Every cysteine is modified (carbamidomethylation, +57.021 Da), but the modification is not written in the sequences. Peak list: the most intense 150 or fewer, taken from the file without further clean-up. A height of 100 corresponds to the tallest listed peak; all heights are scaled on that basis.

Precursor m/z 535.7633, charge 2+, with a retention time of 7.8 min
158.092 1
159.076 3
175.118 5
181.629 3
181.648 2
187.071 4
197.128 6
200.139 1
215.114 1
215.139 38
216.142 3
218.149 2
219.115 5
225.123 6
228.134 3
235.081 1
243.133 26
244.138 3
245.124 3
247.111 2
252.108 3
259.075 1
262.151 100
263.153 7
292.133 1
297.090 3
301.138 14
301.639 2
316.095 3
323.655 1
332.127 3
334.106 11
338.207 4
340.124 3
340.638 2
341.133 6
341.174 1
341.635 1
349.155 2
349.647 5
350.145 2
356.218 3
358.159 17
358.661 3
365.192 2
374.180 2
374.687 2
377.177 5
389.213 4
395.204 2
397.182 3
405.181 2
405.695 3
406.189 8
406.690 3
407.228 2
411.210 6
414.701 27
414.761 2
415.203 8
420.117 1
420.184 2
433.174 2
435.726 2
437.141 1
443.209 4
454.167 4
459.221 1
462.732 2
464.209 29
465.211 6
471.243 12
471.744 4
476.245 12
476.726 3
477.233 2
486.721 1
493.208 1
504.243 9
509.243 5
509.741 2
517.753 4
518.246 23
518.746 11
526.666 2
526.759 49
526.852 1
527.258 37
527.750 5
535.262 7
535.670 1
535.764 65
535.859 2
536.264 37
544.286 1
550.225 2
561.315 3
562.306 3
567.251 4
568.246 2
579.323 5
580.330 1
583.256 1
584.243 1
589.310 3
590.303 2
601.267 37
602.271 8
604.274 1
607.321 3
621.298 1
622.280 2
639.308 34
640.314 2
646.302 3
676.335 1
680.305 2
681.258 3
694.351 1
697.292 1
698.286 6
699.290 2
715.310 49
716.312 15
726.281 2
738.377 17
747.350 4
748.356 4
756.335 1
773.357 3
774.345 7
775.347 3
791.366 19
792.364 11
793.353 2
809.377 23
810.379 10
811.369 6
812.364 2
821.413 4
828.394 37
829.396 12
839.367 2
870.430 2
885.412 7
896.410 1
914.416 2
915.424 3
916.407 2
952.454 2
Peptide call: ELLNHSDSR
Certainty: firm, 99%
Other contenders: none found
Mods: none; Calculated mass: 1069.5152 Da; Error: -3.0 ppm; Matched intensity: 71%; Cleavages seen: 8 of 8; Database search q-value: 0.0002; Protein match: V-type proton ATPase subunit H (VMA13, P41807); Location: 452-460; Organism: Saccharomyces cerevisiae; Precursor neutral mass: 1069.512 Da; Specificity: one end was not made by the enzyme
Assignments:
ion	m/z
y1-NH3+	158.092
y1+	175.118
int LN-CO	200.139
a2+	215.139
a2+ 13C	216.142
b2-H2O+	225.123
int LN	228.134
b2+	243.133
y2-H2O+	244.138
y2-NH3+	245.124
int NH	252.108
y2+	262.151
y2+ 13C	263.153
y5-H2O++	292.133
y5++	301.138
y5++ 13C	301.639
b3-H2O+	338.207
int HSD	340.124
y6-H2O++	349.155
y6-NH3++	349.647
y6-NH3++ 13C	350.145
b3+	356.218
y6++	358.159
y6++ 13C	358.661
int LNH	365.192
y3+	377.177
y7-H2O++	405.695
y7-NH3++	406.189
y7-NH3++ 13C	406.690
y7++	414.701
y7++ 13C	415.203
int NHSD	454.167
y8-NH3++	462.732
y4+	464.209
y4+ 13C	465.211
y8++	471.243
y8++ 13C	471.744
parent-H2O++	526.759
parent-H2O++ 13C	527.258
parent++	535.764
parent++ 13C	536.264
a5+	579.323
a5+ 13C	580.330
y5-H2O+	583.256
y5-NH3+	584.243
b5-H2O+	589.310
y5+	601.267
y5+ 13C	602.271
b5+	607.321
b6-H2O+	676.335
b6+	694.351
y6-NH3+	698.286
y6-NH3+ 13C	699.290
y6+	715.310
y6+ 13C	716.312
b7-H2O+	791.366
b7-H2O+ 13C	792.364
b7+	809.377
b7+ 13C	810.379
y7-NH3+	811.369
y7+	828.394
y7+ 13C	829.396
b8+	896.410

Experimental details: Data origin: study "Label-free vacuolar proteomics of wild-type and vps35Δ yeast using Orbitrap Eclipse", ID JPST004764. The origin of the sample is Saccharomyces cerevisiae. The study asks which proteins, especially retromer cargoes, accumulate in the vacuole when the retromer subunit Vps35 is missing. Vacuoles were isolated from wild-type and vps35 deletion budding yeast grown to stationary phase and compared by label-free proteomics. The sample: strain: BY4741; material: isolated vacuoles; genotype: vps35 deletion; time: stationary phase. Digestion of the proteins employed trypsin. MS/MS on Orbitrap Eclipse, fragmentation by HCD.